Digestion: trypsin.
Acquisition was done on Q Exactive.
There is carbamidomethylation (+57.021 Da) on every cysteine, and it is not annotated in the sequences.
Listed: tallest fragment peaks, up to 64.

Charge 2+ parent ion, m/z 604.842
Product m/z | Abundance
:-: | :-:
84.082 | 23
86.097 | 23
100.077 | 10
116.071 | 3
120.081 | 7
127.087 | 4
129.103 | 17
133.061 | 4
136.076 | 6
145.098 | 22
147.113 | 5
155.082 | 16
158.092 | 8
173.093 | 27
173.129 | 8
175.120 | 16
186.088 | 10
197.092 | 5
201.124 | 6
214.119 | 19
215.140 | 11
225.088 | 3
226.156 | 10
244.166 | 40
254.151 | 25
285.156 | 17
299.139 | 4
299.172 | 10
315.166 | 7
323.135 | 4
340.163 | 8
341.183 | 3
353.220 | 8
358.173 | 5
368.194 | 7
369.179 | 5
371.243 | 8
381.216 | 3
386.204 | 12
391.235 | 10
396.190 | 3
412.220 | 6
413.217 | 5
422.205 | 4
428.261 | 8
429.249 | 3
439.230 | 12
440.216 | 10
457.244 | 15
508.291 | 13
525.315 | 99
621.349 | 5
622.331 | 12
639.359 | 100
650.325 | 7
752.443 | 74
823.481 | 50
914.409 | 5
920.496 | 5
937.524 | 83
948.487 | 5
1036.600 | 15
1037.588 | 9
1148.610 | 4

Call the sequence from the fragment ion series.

Precursor m/z = 604.842, charge = 2+, neutral mass = 1207.669 Da.

y series, read from the C-terminus, starting from water plus a proton (19.018):
y1 175.120: +156.102 = R
y3 371.243: +196.123 = tentatively P + V, order unknown
y4 428.261: +57.018 = G
y5 525.315: +97.054 = P
y6 639.359: +114.044 = N
y7 752.443: +113.084 = L/I
y8 823.481: +71.038 = A
y9 937.524: +114.043 = N
y10 1036.600: +99.076 = V
MH+ exceeds the last y ion by 172.08, corresponding to tentatively A + T, order unknown

b series read N-terminus first; origin at a proton (1.007):
b2 173.093: +172.086 = tentatively A + T, order unknown
b4 386.204: +213.111 = tentatively G + R, or N + V, order unknown
b5 457.244: +71.040 = A

Putting the steps together: {172.086}VNALNPG{196.123}R. This is not a full sequence. L is written for L/I.

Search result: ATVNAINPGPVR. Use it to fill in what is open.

AT weighs 172.085, for the gap of 172.086.
PV weighs 196.121, for the gap of 196.123.
The peptide's calculated mass is 1207.667 Da.

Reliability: secure
Assigned peaks:
639.359: y6
525.315: y5
937.524: y9
752.443: y7
823.481: y8
244.166: a3
173.093: b2
254.151: b3-H2O
86.097: Imm-L/I
145.098: a2
214.119: int. VN
285.156: int. VNA
155.082: b2-H2O
175.120: y1
1036.600: y10
457.244: b5
508.291: y5-NH3
386.204: b4
439.230: b5-H2O
622.331: y6-NH3
299.172: int. NAI
440.216: b5-NH3
186.088: int. NA
428.261: y4
371.243: y3
173.129: int. TV-CO
158.092: y1-NH3
368.194: b4-H2O
315.166: int. TVN
201.124: int. TV
920.496: y9-NH3
413.217: int. NAIN
369.179: b4-NH3
429.249: a5